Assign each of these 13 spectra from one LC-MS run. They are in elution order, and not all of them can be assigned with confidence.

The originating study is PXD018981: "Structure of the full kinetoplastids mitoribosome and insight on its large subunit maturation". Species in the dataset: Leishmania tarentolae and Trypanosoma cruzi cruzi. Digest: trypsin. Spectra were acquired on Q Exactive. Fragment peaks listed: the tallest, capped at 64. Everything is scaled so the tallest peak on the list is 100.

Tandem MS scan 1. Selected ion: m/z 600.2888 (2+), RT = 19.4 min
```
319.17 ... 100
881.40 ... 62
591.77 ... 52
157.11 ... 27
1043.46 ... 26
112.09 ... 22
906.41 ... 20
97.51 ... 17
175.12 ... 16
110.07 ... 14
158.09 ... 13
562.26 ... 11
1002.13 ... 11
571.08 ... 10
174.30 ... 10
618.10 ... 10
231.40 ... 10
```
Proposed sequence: RHVGMNAN[Deamidated]GSR (prob. 75%)
Measured neutral mass: 1198.563 Da
Assigned peaks:
- imm(H), 110.07
- imm(R-NH3), 112.09
- y1-H2O, 157.11
- y1-NH3, 158.09
- y1, 175.12
- y3, 319.17
- p-NH3++, 591.77
- b8, 881.40
- y9, 906.41
- y10, 1043.46

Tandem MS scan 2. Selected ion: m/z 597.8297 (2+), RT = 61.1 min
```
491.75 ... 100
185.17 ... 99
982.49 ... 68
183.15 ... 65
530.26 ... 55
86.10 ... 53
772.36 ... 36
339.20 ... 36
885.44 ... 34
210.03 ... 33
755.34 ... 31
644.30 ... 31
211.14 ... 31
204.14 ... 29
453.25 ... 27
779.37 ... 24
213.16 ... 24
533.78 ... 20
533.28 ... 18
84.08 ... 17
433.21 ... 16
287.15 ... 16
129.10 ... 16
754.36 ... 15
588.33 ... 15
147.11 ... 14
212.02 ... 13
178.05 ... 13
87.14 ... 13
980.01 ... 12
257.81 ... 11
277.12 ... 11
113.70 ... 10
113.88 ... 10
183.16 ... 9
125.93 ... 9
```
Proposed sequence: VLPLQNPNN[Deamidated]GK (prob. 90%) / VLPLQNPN[Deamidated]NGK (prob. 5%)
Modifications: deamidation on N9
Elemental formula: C52H87N15O17
Mass error: +3.7 ppm
Bond coverage: 8 of 10
Measured neutral mass: 1193.645 Da
Assigned peaks for the leading candidate:
- imm(K-NH3), 84.08
- imm(L/I), 86.10
- y1-H2O, 129.10
- y1, 147.11
- internal LP-CO, 183.15
- a2, 185.17
- y2, 204.14
- internal LP, 211.14
- b2, 213.16
- internal PLQ, 339.20
- y4, 433.21
- internal PLQN, 453.25
- y9++, 491.75
- y5, 530.26
- y6, 644.30
- y7-NH3, 755.34
- y7, 772.36
- y8, 885.44
- y9, 982.49

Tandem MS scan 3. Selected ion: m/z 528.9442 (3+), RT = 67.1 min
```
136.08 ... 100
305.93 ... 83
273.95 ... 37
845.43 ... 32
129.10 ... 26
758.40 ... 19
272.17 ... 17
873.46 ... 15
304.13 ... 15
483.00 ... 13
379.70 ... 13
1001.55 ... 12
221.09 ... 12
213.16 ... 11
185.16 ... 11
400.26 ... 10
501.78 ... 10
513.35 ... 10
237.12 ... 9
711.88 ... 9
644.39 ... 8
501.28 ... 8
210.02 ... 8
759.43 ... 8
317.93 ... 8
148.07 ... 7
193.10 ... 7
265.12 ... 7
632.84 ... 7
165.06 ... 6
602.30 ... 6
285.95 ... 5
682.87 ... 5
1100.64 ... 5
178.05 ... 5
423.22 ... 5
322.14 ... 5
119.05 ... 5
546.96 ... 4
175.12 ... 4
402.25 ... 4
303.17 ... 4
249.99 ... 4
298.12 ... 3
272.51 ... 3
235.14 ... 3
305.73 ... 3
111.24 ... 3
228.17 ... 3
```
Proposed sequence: YGTYVKNN[Deamidated]MLKPR (prob. 85%) / YGTYVKN[Deamidated]NMLKPR (prob. 10%)
Modifications: deamidation on N8
Elemental formula: C71H113N19O20S
Mass error: -1.4 ppm
Bond coverage: 11 of 12
Measured neutral mass: 1583.811 Da
Assigned peaks for the leading candidate:
- imm(Y), 136.08
- y1, 175.12
- a2, 193.10
- b2, 221.09
- y2, 272.17
- b3-H2O, 304.13
- b3, 322.14
- y3, 400.26
- y8++, 501.28
- y8++ isotope, 501.78
- y4, 513.35
- y5, 644.39
- y11++, 682.87
- y6, 759.43
- y7, 873.46
- y8, 1001.55
- y9, 1100.64

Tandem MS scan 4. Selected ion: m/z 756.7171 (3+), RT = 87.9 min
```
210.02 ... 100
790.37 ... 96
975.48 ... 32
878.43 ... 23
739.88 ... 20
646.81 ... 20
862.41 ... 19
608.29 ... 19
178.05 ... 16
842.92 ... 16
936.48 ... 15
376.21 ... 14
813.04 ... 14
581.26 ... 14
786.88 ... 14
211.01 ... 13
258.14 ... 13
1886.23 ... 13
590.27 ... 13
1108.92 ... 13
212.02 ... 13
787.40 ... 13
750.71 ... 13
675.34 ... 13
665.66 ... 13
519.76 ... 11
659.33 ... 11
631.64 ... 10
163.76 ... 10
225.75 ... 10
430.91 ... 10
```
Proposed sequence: RLEFEN[Deamidated]GPLRDQVEAHTQK (prob. 90%)
Modifications: deamidation on N6
Elemental formula: C97H154N30O33
Mass error: +0.0 ppm
Bond coverage: 5 of 18
Measured neutral mass: 2267.129 Da
Assigned peaks:
- y2-NH3, 258.14
- y3, 376.21
- b5, 675.34
- y13++, 739.88
- p-H2O+++, 750.71
- b6, 790.37
- b14++, 842.92
- b15++, 878.43

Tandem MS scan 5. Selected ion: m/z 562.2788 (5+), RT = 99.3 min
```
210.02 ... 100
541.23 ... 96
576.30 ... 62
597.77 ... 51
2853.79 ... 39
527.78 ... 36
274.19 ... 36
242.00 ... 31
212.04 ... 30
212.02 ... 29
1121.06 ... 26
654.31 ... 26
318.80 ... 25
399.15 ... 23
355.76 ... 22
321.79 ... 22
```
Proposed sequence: C[Carbamidomethyl]HREPNATDLLFSNPPPKDEVDVR at M+1 (prob. 90%)
Modifications: carbamidomethylation on C1
Elemental formula: C120H188N36O40S
Bond coverage: 6 of 23
Measured neutral mass: 2806.358 Da (M+1 peak)
Assigned peaks:
- y2, 274.19
- y9++, 527.78
- b9++, 541.23
- y10++, 576.30
- b10++, 597.77
- b11++, 654.31

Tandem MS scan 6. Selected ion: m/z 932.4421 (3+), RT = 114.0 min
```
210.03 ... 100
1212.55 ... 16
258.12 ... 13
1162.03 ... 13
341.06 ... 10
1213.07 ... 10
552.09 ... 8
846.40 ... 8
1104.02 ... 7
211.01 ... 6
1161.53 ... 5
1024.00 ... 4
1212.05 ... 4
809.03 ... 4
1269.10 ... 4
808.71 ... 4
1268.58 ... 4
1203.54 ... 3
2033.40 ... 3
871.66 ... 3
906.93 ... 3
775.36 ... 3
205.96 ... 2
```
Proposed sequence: AWITDC[Carbamidomethyl]GQSSGAKLEEAQRALC[Carbamidomethyl]GER at M+2 (prob. 60%)
Measured neutral mass: 2794.304 Da (M+2 peak)
Assigned peaks:
- b2, 258.12
- y19++, 1024.00
- y20++, 1104.02
- y21++, 1161.53
- y21++ isotope, 1162.03
- y22-NH3++, 1203.54
- y22++, 1212.05
- y22++ isotope, 1212.55
- y23++, 1268.58

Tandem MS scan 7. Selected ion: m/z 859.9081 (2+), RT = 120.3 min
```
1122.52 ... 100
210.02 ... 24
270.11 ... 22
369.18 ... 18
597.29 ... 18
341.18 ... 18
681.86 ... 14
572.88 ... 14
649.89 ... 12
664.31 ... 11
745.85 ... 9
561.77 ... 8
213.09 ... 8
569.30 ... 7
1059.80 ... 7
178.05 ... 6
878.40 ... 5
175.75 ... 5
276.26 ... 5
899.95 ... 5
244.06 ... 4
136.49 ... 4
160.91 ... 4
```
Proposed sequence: LDPN[Deamidated]GVPFVDMQTER (prob. 65%)
Measured neutral mass: 1717.802 Da
Assigned peaks:
- internal DP, 213.09
- internal PN[Deamidated]G, 270.11
- internal PN[Deamidated]GV, 369.18
- y9++, 561.77
- a6, 569.30
- b6, 597.29
- y5, 664.31
- y13++, 745.85
- y7, 878.40
- y9, 1122.52

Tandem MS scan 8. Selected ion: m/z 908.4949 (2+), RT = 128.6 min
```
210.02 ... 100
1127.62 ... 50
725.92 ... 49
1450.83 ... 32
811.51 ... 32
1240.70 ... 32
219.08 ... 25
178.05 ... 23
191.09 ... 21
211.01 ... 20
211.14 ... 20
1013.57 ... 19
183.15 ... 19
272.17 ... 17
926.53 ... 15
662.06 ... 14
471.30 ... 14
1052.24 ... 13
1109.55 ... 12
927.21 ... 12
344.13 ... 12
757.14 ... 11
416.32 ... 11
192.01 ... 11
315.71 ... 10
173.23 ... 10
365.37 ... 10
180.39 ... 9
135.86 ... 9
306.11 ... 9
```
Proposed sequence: SMFPLINSN[Deamidated]NLLAKPR (prob. 98%)
Modifications: deamidation on N9
Elemental formula: C81H134N22O23S
Mass error: +2.2 ppm
Bond coverage: 8 of 15
Measured neutral mass: 1814.975 Da
Assigned peaks:
- internal PL-CO, 183.15
- a2, 191.09
- internal PL, 211.14
- b2, 219.08
- y2, 272.17
- y4, 471.30
- y13++, 725.92
- y7, 811.51
- y9, 1013.57
- y10, 1127.62
- y11, 1240.70
- y13, 1450.83

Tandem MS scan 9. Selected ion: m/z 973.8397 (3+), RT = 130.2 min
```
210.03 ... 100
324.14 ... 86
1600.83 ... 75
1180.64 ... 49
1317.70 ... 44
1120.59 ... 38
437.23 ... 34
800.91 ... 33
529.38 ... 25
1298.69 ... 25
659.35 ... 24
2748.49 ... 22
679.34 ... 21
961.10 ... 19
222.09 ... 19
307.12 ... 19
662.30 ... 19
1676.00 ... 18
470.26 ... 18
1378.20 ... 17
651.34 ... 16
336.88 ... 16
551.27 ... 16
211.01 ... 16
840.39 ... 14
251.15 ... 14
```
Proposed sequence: WHLNQPGTGTLLPWHSYNTADLLKR at M+1 (prob. 90%)
Modifications: none
Elemental formula: C134H200N38O36
Bond coverage: 8 of 24
Measured neutral mass: 2918.497 Da (M+1 peak)
Assigned peaks:
- internal HL, 251.15
- b2, 324.14
- b3, 437.23
- y4, 529.38
- b4, 551.27
- b12-NH3++, 651.34
- y11++, 659.35
- b5-NH3, 662.30
- b5, 679.34
- y13++, 800.91
- y20++, 1120.59
- y10, 1180.64
- y11, 1317.70
- y13, 1600.83

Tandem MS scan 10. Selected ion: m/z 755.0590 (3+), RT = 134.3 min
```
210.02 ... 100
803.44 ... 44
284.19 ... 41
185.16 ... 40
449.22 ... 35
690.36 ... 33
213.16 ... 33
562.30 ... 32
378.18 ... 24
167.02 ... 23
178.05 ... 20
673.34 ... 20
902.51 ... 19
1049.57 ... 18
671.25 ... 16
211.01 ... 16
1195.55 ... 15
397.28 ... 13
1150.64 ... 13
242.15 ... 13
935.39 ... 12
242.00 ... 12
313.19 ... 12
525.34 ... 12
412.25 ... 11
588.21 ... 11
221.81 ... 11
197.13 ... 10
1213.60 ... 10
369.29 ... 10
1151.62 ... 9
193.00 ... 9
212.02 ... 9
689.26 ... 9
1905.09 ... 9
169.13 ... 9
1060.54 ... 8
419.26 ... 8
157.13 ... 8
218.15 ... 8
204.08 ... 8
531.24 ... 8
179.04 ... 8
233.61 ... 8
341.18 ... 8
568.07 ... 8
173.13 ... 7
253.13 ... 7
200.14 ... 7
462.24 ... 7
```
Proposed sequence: VLAIQPSNC[Carbamidomethyl]ETFVLQLAC[Carbamidomethyl]AK at M+1 (prob. 98%)
Modifications: carbamidomethylation on C9 and carbamidomethylation on C18
Elemental formula: C99H164N26O30S2
Bond coverage: 13 of 19
Measured neutral mass: 2262.155 Da (M+1 peak)
Assigned peaks:
- a2, 185.16
- y2-H2O, 200.14
- b2, 213.16
- y2, 218.15
- internal IQ, 242.15
- b3, 284.19
- internal AIQ, 313.19
- a4, 369.29
- y3, 378.18
- b4, 397.28
- y4, 449.22
- b5, 525.34
- y5, 562.30
- internal PSNC[Carbamidomethyl]E, 588.21
- y6-NH3, 673.34
- internal PSNC[Carbamidomethyl]ET, 689.26
- y6, 690.36
- y7, 803.44
- y8, 902.51
- y9, 1049.57
- y10, 1150.64

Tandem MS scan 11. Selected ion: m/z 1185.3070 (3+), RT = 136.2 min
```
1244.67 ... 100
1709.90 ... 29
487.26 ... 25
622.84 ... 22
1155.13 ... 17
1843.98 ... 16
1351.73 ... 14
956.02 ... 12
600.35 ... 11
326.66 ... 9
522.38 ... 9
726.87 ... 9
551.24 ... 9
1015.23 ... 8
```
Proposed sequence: ALVDPTEQRLIDSASLPFGGKIPPFGTTIGIGER at M+1 (prob. 60%)
Measured neutral mass: 3552.899 Da (M+1 peak)
Assigned peaks:
- internal PFGGK, 487.26
- internal PFGGKI, 600.35
- y12++, 622.84
- b22++, 1155.13
- y12, 1244.67
- b12, 1351.73
- b16, 1709.90

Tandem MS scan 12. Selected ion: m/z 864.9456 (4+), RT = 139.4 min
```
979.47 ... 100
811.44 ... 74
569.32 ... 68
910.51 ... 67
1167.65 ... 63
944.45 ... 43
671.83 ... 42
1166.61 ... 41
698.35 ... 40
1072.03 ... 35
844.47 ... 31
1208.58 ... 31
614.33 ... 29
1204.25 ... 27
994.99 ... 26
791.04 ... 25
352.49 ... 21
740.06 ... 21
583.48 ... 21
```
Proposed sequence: RNETLEKGEGIDWGTAEALAFGSLVLEGTHVR at M+1 (prob. 90%)
Modifications: none
Elemental formula: C151H239N43O50
Bond coverage: 8 of 31
Measured neutral mass: 3455.753 Da (M+1 peak)
Assigned peaks:
- y5, 569.32
- b5, 614.33
- b12++, 671.83
- y6, 698.35
- y7, 811.44
- y8, 910.51
- b18++, 979.47
- y11, 1167.65
- b23-NH3++, 1208.58

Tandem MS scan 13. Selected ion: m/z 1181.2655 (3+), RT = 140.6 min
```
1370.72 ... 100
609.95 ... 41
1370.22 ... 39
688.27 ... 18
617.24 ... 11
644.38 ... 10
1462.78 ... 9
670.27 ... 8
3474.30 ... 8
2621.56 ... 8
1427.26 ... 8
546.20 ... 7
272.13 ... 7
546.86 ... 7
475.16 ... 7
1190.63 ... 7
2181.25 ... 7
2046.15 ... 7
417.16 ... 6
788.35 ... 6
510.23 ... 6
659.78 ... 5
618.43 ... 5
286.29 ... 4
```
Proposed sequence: AC[Carbamidomethyl]GGAEAAIPFDEPLAANAAILEQLGVMDLAERR at M+2 (prob. 30%) / AC[Carbamidomethyl]GGAEAAIPFDEPLAANAALLEQLGVMDLAERR at M+2 (prob. 30%)
Measured neutral mass: 3540.775 Da (M+2 peak)
Assigned peaks for the leading candidate:
- internal AEA, 272.13
- b5, 417.16
- b6, 546.20
- b7, 617.24
- y5, 644.38
- b8-H2O, 670.27
- b8, 688.27
- y22++, 1190.63
- y25++, 1370.22
- y25++ isotope, 1370.72